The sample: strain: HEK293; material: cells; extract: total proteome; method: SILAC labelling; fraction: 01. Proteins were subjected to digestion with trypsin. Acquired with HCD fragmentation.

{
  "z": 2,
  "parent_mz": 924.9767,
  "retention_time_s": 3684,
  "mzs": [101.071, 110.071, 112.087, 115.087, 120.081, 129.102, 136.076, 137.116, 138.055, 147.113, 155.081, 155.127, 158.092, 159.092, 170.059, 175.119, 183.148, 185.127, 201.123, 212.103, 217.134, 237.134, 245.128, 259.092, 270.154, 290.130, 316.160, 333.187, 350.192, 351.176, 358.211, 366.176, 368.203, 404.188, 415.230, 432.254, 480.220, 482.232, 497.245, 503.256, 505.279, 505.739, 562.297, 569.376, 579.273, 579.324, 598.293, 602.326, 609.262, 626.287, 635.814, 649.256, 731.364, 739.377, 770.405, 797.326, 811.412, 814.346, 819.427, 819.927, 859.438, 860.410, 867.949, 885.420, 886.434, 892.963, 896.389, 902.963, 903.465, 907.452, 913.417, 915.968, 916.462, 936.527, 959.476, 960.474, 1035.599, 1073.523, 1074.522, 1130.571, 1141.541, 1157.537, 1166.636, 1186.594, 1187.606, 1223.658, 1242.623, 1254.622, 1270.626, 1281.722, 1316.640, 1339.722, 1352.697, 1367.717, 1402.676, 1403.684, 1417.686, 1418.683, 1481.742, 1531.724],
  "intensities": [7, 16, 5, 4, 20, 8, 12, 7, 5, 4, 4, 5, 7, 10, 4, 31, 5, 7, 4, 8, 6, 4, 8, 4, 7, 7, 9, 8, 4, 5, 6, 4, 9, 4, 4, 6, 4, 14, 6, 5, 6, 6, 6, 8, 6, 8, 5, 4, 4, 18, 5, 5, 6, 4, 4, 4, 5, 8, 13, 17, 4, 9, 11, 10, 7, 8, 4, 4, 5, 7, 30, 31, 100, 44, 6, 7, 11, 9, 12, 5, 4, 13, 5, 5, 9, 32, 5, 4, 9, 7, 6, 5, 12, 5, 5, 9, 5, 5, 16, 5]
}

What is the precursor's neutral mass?
1847.939 Da, found by subtracting 1.00728 from the m/z and multiplying the difference by 2.

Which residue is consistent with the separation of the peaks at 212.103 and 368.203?
Delta = 156.100; match: arginine (R) (residue mass 156.101).

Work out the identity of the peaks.
916.462 -> p-NH3++, 936.527 -> y8, 1223.658 -> y11, 175.119 -> y1, 915.968 -> p-H2O++, 913.417 -> b8, 120.081 -> Imm-F, 626.287 -> b5, 819.927 -> y14++ iso1, 1481.742 -> y13, 819.427 -> y14++, 1157.537 -> b10, 1352.697 -> y12, 1035.599 -> y9, 867.949 -> y15++, 885.420 -> a8, 316.160 -> y3-NH3, 368.203 -> b3, 1270.626 -> b11, 212.103 -> b2, 579.324 -> y5, 245.128 -> PF internal, 814.346 -> b7, 333.187 -> y3, 158.092 -> y1-NH3, 505.279 -> PFIF internal, 358.211 -> PFI internal, 217.134 -> PF-CO internal, 497.245 -> b4, 505.739 -> b9++, 562.297 -> y5-NH3, 432.254 -> y4, 579.273 -> b10++, 1242.623 -> a11, 1166.636 -> y10, 1418.683 -> b12 iso1, 112.087 -> Imm-R-NH3, 635.814 -> b11++, 1417.686 -> b12, 351.176 -> b3-NH3, 598.293 -> a5, 480.220 -> b4-NH3, 797.326 -> b7-NH3, 896.389 -> b8-NH3, 609.262 -> b5-NH3, 259.092 -> EE internal, 415.230 -> y4-NH3, 350.192 -> b3-H2O, 859.438 -> y15-NH3++

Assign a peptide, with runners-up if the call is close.
NPREEGMVPFIFVGTR [high]
Likely co-fragmented peptide: WMQSELNVEEVVNDR/2 at m/z 924.43, with 404.188 -> y3, 503.256 -> y4, 602.326 -> y5, 731.364 -> y6, 860.410 -> y7, 959.476 -> y8, 1073.523 -> y9, 1402.676 -> y12